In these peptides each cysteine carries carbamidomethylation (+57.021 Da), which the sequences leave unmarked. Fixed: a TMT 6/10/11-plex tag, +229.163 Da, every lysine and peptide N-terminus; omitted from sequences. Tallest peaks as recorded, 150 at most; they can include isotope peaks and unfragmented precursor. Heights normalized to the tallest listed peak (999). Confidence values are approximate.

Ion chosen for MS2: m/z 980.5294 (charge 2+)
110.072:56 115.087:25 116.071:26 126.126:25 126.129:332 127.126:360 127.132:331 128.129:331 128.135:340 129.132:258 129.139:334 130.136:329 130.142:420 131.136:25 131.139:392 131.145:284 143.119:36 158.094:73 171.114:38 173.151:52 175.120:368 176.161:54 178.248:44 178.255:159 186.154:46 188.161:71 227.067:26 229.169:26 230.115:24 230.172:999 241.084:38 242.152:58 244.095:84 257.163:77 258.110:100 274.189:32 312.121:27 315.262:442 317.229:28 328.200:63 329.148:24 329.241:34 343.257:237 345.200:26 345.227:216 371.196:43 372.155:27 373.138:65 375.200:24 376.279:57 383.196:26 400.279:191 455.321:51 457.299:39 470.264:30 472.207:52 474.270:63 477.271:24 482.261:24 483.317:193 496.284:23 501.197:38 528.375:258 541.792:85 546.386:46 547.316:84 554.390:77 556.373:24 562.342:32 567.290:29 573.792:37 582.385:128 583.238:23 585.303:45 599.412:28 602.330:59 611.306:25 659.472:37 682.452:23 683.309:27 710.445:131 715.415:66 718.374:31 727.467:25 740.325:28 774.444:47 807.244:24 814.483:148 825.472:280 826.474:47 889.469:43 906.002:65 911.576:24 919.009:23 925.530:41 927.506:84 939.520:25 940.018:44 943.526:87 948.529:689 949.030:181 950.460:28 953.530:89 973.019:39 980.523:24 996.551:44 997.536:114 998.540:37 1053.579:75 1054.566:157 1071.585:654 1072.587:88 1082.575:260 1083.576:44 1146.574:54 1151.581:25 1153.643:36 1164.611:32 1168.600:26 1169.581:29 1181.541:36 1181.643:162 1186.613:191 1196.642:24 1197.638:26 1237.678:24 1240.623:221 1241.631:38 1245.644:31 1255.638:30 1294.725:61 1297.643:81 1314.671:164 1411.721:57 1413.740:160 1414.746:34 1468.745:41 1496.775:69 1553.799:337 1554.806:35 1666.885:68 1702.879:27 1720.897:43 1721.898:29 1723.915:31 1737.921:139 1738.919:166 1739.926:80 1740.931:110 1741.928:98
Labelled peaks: [(126.126, "tag reporter"), (126.129, "tag reporter"), (127.126, "tag reporter"), (127.132, "tag reporter"), (128.129, "tag reporter"), (128.135, "tag reporter"), (129.132, "tag reporter"), (129.139, "tag reporter"), (130.136, "tag reporter"), (130.142, "tag reporter"), (131.136, "tag reporter"), (131.139, "tag reporter"), (131.145, "tag reporter"), (158.094, "y_1-NH3"), (175.120, "y_1"), (230.172, "whole tag"), (257.163, "y_2-NH3"), (274.189, "y_2"), (315.262, "a_1"), (328.200, "y_3-NH3"), (329.148, "internal QEA"), (343.257, "b_1"), (345.227, "y_3"), (371.196, "internal LQE"), (372.155, "internal QDQ"), (373.138, "internal DQE"), (400.279, "b_2"), (470.264, "internal QEVL"), (472.207, "internal DQEV"), (474.270, "y_4"), (483.317, "b_3-CH4SO"), (501.197, "internal QDQE"), (547.316, "b_3"), (582.385, "b_4-CH4SO"), (585.303, "y_5-NH3"), (602.330, "y_5"), (710.445, "b_5-CH4SO"), (715.415, "y_6"), (774.444, "b_5"), (814.483, "y_7"), (825.472, "b_6-CH4SO"), (826.474, "b_6-CH4SO 13C"), (889.469, "b_6"), (943.526, "y_8"), (948.529, "precursor-CH4SO^2"), (949.030, "precursor-CH4SO^2 13C"), (953.530, "b_7-CH4SO"), (980.523, "precursor^2"), (1053.579, "y_9-H2O"), (1054.566, "y_9-NH3"), (1071.585, "y_9"), (1072.587, "y_9 13C"), (1082.575, "b_8-CH4SO"), (1083.576, "b_8-CH4SO 13C"), (1146.574, "b_8"), (1168.600, "y_10-H2O"), (1169.581, "y_10-NH3"), (1181.643, "b_9-CH4SO"), (1186.613, "y_10"), (1245.644, "b_9"), (1294.725, "b_10-CH4SO"), (1297.643, "y_11-NH3"), (1314.671, "y_11"), (1413.740, "y_12"), (1414.746, "y_12 13C"), (1496.775, "y_13-CH4SO"), (1553.799, "y_14-CH4SO"), (1554.806, "y_14-CH4SO 13C")]
Assignment: IGM[Oxidation]VQDQEVLQEAVR (confidence 99%)
Modifications: oxidation on M3
Chemical formula: C80[13C]4H143N22[15N]O28S
Monoisotopic mass: 1959.0298 Da
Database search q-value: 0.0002
Protein: Aminotransferase class I and II (Dhaf_3098, B8G060)
Residues: 364-378
Species: Desulfitobacterium hafniense
Order taken from the database: none

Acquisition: The sample was prepared from Desulfitobacterium hafniense DCB-2. The enzyme used for digestion was trypsin. These are HCD spectra acquired on Orbitrap Fusion Lumos.